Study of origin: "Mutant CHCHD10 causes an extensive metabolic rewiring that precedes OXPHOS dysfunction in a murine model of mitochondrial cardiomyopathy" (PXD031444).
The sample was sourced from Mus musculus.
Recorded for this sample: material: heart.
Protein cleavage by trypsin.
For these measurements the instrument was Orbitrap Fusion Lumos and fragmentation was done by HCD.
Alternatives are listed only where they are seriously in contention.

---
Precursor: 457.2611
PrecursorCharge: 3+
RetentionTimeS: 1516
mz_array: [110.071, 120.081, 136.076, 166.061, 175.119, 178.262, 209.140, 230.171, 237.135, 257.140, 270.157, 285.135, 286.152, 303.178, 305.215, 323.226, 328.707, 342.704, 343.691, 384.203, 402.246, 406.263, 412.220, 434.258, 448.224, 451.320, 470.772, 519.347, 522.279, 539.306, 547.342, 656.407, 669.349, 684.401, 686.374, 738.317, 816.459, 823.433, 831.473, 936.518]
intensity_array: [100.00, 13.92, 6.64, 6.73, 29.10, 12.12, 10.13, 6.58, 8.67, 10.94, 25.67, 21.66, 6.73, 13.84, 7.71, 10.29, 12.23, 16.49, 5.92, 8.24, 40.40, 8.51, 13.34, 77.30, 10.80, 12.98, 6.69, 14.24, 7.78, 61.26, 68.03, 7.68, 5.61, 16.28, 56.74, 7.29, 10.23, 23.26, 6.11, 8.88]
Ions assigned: 110.071 (H immonium); 120.081 (F immonium); 175.119 (y1+); 209.140 (internal-HV-CO); 237.135 (internal-HV); 257.140 (internal-HF-CO); 270.157 (y4++); 285.135 (internal-HF); 286.152 (y2-NH3+); 303.178 (y2+); 305.215 (intact tag); 342.704 (b3++); 343.691 (y5++); 384.203 (internal-FHV); 402.246 (y3+); 406.263 (a1+); 412.220 (y6++); 434.258 (b1+); 519.347 (a2+); 522.279 (y4-NH3+); 539.306 (y4+); 547.342 (b2+); 656.407 (a3+); 669.349 (y5-NH3+); 684.401 (b3+); 686.374 (y5+); 823.433 (y6+); 831.473 (b4+); 936.518 (y7+)
Shortlist:
#1 [+304.2071]-EIHFHVQR (prob. 99%)
Elemental formula: C56[13C]7H97N17[15N]2O15
Error: +2.0 ppm
Matched intensity: 87%
Bonds covered: 7 of 7
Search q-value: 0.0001
Species: Mus musculus
Observed mass: 1368.761 Da
Stretches of unproven order: none